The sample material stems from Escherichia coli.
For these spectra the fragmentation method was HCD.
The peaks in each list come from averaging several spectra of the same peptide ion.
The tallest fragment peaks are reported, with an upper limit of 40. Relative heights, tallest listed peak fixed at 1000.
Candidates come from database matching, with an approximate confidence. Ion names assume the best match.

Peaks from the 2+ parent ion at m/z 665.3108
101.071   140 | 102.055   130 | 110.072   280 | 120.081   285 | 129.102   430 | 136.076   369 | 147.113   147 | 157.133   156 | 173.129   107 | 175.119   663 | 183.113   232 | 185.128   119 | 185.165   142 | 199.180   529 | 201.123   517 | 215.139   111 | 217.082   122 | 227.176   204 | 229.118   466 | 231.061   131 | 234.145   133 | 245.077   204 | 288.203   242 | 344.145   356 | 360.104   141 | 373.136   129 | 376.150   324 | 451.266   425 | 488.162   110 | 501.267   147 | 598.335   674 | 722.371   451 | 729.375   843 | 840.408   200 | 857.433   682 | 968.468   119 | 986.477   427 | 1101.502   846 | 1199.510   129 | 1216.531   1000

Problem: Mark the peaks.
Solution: 175.119 -> y1 +R; 288.203 -> y2 +L; 451.266 -> y3 +Y; 598.335 -> y4 +F; 729.375 -> y5 +M; 857.433 -> y6 +Q; 986.477 -> y7 +E; 1101.502 -> y8 +D; 1216.531 -> y9 +D; 229.118 -> b2 +ID; 344.145 -> b3 +D; 840.408 -> y6-NH3; 968.468 -> y7-H2O; 1199.510 -> y9-NH3; 201.123 -> a2; 217.082 -> internal DE-CO; 231.061 -> internal DD; 245.077 -> internal DE; 360.104 -> internal DDE; 373.136 -> internal DEQ; 488.162 -> internal DDEQ; 101.071 -> imm(Q); 102.055 -> imm(E); 120.081 -> imm(F); 136.076 -> imm(Y)

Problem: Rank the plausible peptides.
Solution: IDDEQMFYLR 0.99